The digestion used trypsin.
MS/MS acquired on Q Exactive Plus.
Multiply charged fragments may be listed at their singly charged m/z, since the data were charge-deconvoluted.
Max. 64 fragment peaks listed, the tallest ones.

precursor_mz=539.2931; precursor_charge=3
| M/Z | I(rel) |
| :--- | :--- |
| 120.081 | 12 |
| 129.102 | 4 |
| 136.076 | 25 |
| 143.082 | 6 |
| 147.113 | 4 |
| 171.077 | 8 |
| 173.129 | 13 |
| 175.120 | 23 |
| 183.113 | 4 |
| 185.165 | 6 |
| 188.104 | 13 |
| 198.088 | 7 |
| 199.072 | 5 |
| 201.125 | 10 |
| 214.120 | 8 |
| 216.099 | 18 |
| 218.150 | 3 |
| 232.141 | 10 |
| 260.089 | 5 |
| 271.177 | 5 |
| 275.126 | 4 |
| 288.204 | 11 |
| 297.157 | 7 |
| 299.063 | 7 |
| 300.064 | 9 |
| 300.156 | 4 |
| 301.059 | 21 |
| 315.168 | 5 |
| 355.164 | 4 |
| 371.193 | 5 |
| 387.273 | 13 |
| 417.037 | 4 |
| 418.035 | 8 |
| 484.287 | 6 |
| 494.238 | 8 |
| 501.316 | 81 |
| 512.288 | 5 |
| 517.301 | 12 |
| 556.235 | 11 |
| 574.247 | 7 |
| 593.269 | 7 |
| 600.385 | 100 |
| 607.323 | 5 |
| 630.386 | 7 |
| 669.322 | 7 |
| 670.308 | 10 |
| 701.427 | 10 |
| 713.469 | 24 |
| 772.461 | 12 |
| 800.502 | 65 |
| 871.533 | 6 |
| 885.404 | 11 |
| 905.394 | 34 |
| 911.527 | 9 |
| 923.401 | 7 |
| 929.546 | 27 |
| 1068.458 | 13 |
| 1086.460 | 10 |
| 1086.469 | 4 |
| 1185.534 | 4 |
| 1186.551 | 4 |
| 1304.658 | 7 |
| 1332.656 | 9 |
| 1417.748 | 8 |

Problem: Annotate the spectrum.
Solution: 173.129 (internal TV-CO), 175.120 (y1), 183.113 (internal TV-H2O), 188.104 (a2), 198.088 (b2-H2O), 199.072 (b2-NH3), 201.125 (internal TV), 214.120 (internal VN), 216.099 (b2), 260.089 (internal GDS), 271.177 (y2-NH3), 288.204 (y2), 297.157 (b3-H2O), 315.168 (b3), 355.164 (b4-NH3), 387.273 (y3), 484.287 (y4-NH3), 501.316 (y4), 556.235 (b6-H2O), 574.247 (b6), 600.385 (y5), 669.322 (b7-H2O), 670.308 (b7-NH3), 713.469 (y6), 800.502 (y7), 885.404 (b9-H2O), 911.527 (y8-H2O), 929.546 (y8)

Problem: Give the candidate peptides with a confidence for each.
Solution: NTVGDSLESLVNVLR (confidence 99%)

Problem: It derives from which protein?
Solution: CinA-like protein (HWQ14_12235, A0A7H8UF18), residues 41 to 55.

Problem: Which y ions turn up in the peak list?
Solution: y1, y2, y3, y4, y5, y6, y7 and y8.